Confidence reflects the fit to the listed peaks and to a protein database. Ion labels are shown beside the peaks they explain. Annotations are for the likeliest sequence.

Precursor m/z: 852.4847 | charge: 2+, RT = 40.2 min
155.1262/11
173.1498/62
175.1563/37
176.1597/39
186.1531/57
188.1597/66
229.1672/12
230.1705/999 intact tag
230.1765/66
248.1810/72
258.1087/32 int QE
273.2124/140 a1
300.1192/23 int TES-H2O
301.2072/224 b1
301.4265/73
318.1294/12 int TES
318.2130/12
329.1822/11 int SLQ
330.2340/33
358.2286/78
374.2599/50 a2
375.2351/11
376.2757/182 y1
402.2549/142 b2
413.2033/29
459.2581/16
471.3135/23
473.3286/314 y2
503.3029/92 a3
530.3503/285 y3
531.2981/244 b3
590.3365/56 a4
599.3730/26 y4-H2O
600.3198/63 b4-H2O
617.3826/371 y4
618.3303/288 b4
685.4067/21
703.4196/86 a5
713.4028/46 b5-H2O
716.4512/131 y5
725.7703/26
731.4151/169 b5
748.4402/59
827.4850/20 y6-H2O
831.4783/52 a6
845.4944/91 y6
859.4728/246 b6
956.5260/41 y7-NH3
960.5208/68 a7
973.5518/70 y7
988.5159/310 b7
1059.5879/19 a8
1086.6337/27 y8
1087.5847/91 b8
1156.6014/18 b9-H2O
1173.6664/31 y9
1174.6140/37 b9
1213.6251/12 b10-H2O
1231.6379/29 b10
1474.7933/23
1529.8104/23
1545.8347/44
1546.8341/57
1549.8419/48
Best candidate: [+229.1629]-ATESLQEVSGPK[+229.1629]
Probability: 99%
Close rivals: none in contention
Modifications: a TMT 6/10/11-plex tag on the N-terminus and a TMT 6/10/11-plex tag on K12
Molecular formula: C68[13C]8H128N16[15N]2O25
Intensity explained: 84%
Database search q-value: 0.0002
Source protein: Oxidation resistance protein 1 (Oxr1, Q4KMM3)
Precursor neutral mass: 1702.955 Da
Residues the ladder does not order: none

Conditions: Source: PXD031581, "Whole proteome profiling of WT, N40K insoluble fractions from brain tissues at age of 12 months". Source species: Mus musculus. Sample details: run type: fraction series; material: hippocampus; time: 12 months of age; extract: RIPA-insoluble fraction (8 M urea, 2% SDS); tmt mix: wild type and N40K transgenic; fraction: 35. The peptides come from proteins digested with trypsin. The peptide ions were fragmented by HCD; the mass spectrometer was Q Exactive HF.